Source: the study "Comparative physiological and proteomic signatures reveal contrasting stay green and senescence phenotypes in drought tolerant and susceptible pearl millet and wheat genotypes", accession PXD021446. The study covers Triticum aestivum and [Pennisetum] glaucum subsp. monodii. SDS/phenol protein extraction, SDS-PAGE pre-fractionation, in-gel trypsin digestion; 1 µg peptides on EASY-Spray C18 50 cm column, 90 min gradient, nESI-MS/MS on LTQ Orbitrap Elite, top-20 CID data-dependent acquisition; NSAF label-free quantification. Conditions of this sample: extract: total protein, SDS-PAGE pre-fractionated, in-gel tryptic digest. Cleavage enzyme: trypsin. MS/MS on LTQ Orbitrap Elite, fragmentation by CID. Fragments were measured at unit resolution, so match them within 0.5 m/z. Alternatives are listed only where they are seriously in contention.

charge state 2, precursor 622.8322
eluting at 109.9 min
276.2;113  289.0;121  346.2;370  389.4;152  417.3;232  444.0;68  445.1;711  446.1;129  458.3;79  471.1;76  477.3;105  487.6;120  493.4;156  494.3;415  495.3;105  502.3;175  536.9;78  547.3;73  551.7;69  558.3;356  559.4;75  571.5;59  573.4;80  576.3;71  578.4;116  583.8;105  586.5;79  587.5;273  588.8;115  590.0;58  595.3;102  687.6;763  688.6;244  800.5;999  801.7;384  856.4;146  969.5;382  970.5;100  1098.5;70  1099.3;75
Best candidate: (+42.01)-MDGVIGQILEK
ID confidence: 0.99
PTMs: acetylation on the N-terminus | Chemical formula: C54H93N13O18S | Calculated monoisotopic mass: 1243.6482 Da | Precursor error: +1.3 ppm | Share of listed intensity explained: 69% | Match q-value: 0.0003
Assignments:
- y2, 276.2
- y3, 389.4
- y4, 502.3
- y6, 687.6
- y7, 800.5
- b2, 289.0
- b3, 346.2
- b4, 445.1
- b5, 558.3
- b8, 856.4
- b9, 969.5
- b10, 1098.5
- a4, 417.3
- b4 iso1, 446.1
- b5 iso1, 559.4
- y6 iso1, 688.6
- y7 iso1, 801.7
- b9 iso1, 970.5